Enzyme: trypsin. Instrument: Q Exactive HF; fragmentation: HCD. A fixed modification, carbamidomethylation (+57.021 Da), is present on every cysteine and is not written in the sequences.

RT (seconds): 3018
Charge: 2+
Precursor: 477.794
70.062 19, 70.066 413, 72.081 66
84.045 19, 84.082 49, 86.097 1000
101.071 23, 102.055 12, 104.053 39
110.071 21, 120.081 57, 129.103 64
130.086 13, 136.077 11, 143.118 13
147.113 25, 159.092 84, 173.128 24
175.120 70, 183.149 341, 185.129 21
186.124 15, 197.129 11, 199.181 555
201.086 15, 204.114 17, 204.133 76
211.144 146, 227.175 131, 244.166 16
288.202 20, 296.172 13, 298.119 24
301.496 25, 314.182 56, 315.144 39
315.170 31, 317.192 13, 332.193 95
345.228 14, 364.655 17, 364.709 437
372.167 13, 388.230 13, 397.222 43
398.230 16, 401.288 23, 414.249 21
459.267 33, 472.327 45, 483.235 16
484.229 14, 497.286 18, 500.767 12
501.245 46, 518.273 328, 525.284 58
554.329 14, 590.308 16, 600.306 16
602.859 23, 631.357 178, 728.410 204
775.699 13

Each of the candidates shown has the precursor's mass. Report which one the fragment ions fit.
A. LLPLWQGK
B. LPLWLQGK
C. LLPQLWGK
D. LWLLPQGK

A; LLPLWQGK.

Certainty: 98%
Assigned peaks:
  147.113 y1
  204.133 y2
  332.193 y3
  518.273 y4
  631.357 y5
  728.410 y6
  364.709 y6++
  227.175 b2
  129.103 y1-H2O
  130.086 y1-NH3
  186.124 y2-H2O
  314.182 y3-H2O
  315.170 y3-NH3
  501.245 y4-NH3
  199.181 a2
  183.149 LP-CO internal
  211.144 LP internal
  315.144 WQ internal
  372.167 WQG internal
  397.222 PLW internal
  525.284 PLWQ internal
  70.066 immonium P
  84.045 immonium Q-NH3
  84.082 immonium K-NH3
  86.097 immonium L/I
  101.071 immonium Q
  159.092 immonium W